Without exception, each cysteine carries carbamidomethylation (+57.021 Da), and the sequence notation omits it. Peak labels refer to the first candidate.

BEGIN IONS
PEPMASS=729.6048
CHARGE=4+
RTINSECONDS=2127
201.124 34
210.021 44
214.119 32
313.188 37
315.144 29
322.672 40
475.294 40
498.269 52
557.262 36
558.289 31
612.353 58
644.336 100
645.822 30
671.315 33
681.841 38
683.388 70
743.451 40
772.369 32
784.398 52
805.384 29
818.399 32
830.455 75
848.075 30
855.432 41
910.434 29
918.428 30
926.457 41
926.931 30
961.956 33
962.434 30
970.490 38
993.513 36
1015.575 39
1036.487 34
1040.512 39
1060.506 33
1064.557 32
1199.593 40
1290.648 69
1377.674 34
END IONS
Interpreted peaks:
m/z 475.294: y5
m/z 612.353: y6 +H
m/z 683.388: y7 +A
m/z 830.455: y8 +F
m/z 993.513: y9 +Y
m/z 1064.557: y10 +A
m/z 1290.648: y12 +PE
m/z 645.822: y12²⁺
m/z 1377.674: y13 +S
m/z 1060.506: y20²⁺
m/z 910.434: b10
m/z 961.956: b19²⁺
m/z 315.144: WGA internal
Possible identities:
- STWGAVGHGGLYHSQSPEAYFAHASGLK: 90%
Modifications: none
Calculated mass: 2914.3787 Da
Error: +3.9 ppm
Protein match: 3-methyl-2-oxobutanoate dehydrogenase (2-methylpropanoyl-transferring) (TGGT1_314400, A0A125YX30)
Location: 216-243
Order not fixed by the main ion series: S1-H8, L11-Q15, P17-E18, A24-K28

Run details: Material from Toxoplasma gondii GT1 was analysed. Conditions of this sample: material: tachyzoites. The proteins underwent trypsin digestion. The peptides were measured on Q Exactive.